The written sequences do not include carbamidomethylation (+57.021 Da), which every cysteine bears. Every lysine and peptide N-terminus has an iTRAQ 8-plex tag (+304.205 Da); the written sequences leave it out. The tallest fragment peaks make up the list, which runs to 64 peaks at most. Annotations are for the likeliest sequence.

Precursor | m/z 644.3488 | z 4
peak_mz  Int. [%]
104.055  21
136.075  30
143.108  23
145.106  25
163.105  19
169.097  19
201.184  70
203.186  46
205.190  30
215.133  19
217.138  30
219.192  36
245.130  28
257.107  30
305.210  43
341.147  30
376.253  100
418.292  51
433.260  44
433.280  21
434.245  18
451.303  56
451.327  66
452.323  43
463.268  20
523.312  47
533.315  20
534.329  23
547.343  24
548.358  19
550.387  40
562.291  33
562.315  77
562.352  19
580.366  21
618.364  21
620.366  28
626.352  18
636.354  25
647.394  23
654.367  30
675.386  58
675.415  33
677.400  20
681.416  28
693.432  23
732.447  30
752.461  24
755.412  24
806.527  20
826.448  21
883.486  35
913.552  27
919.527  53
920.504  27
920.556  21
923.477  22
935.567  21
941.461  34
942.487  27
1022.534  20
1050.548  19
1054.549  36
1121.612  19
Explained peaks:
451.33 → y1
550.39 → y2
681.42 → y3
752.46 → y4
433.28 → b1
562.32 → b2
675.39 → b3
919.53 → b5
1050.55 → b6
1121.61 → b7
755.41 → b4-17
534.33 → a2
647.39 → a3
104.06 → immonium M
Ranked matches: {"QELPFMATENIIMAMVK": "firm"}
Chemical formula: C101[13C]14H192N26[15N]2O31S3
Calculated monoisotopic mass: 2573.3881 Da
Matched intensity: 24%
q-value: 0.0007
Species: Felis catus
Precursor neutral mass: 2573.366 Da

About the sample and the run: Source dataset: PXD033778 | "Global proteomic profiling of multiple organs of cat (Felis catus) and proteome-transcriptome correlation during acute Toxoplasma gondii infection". This one is from Felis catus. Sample conditions: time: 7 days post-infection. The proteins had been digested by trypsin. The instrument used was TripleTOF 5600.